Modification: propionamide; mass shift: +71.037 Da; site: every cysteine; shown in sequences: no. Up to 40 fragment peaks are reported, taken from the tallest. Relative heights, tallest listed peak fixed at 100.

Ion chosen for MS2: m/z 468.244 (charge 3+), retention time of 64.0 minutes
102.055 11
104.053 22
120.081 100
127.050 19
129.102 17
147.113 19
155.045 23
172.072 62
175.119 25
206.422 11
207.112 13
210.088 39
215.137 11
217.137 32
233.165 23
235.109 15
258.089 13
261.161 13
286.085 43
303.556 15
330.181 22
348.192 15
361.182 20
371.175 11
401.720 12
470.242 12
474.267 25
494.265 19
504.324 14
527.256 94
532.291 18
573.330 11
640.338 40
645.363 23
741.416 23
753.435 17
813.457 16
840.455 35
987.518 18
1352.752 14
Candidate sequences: {"GNMLFSLIGEGHK": "99%"}
Elemental formula: C62H99N17O18S
Matched intensity: 64%
Backbone bonds with an ion: 8 of 12
Source protein: NHL repeat-containing protein 2 (NHLRC2, A4IF69)
Protein positions: 172-184
Protein's organism: Bos taurus
Precursor neutral mass: 1401.710 Da
Residues whose order the peaks leave open: G1-N2, M3-L4, E10-H12
Marked peaks: immonium E 102.055, immonium M 104.053, immonium F 120.081, y1-H2O 129.102, y1 147.113, b2-NH3 155.045, b2 172.072, int. FS-CO 207.112, int. LF-CO 233.165, int. FS 235.109, int. LF 261.161, b3-NH3 286.085, int. LFS-H2O 330.181, int. LFS 348.192, y4 470.242, y9^2 494.265, y5 527.256, y6 640.338, y7 753.435, y8 840.455, y9 987.518

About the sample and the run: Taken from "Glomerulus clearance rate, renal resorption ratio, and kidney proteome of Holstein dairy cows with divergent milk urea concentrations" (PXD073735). Taxonomy: Bos taurus. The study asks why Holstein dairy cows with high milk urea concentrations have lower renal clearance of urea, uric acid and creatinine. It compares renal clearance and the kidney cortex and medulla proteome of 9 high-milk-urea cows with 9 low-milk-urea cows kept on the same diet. Sample conditions: strain: German Holstein; material: kidney cortex and medulla; medium: total mixed ration, 15% crude protein. Protein cleavage by trypsin. The data come from Q Exactive HF.